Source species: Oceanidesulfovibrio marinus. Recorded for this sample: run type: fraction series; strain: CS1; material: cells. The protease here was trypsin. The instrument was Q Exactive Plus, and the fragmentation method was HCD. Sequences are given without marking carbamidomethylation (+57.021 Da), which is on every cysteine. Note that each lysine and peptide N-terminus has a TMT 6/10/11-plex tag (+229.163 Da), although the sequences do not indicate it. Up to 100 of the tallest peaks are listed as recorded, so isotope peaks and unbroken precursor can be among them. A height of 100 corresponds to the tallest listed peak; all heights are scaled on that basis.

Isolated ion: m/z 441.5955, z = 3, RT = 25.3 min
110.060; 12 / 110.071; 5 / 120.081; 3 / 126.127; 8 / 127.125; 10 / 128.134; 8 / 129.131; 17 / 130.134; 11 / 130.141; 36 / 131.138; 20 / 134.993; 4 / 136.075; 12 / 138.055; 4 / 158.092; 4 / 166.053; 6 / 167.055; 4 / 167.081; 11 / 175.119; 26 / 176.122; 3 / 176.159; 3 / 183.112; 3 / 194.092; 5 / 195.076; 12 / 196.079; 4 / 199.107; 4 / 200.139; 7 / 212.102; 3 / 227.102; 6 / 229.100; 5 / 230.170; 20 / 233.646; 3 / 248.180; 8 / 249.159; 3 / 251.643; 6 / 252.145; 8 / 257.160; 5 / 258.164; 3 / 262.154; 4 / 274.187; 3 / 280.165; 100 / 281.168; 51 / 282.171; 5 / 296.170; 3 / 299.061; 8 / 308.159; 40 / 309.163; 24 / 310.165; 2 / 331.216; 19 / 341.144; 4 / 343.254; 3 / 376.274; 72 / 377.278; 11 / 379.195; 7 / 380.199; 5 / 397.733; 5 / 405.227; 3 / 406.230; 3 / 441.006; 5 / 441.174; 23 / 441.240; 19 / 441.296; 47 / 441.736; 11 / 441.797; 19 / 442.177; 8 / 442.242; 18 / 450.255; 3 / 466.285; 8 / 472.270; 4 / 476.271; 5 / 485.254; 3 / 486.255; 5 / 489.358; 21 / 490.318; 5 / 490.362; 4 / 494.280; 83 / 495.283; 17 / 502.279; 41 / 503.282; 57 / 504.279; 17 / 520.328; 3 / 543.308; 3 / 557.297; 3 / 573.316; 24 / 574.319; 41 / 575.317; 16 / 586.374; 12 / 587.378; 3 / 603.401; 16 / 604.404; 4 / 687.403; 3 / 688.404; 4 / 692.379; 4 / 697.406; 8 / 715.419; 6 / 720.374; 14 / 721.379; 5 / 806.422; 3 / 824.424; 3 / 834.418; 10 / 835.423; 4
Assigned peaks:
- tag reporter, 126.13
- tag reporter, 127.13
- tag reporter, 128.13
- tag reporter, 129.13
- tag reporter, 130.13
- tag reporter, 130.14
- tag reporter, 131.14
- imm. Y, 136.08
- tag ion, 230.17
- b1, 331.22
- internal PEN, 341.14
- y1, 376.27
- y1 iso1, 377.28
- a2, 466.29
- b2-H2O, 476.27
- y2, 489.36
- y2 iso1, 490.36
- b2, 494.28
- b2 iso1, 495.28
- b3-H2O, 573.32
- y3-NH3, 586.37
- y3-NH3 iso1, 587.38
- y3, 603.40
- y3 iso1, 604.40
- a4, 692.38
- y4-NH3, 715.42
- b4, 720.37
- b4 iso1, 721.38
- a5, 806.42
- b5, 834.42
- b5 iso1, 835.42
Possible sequences: {"TYPENLK": 0.98}
Monoisotopic mass: 1321.7647 Da | Matched intensity: 38% | Cleavages seen: 5 of 6 | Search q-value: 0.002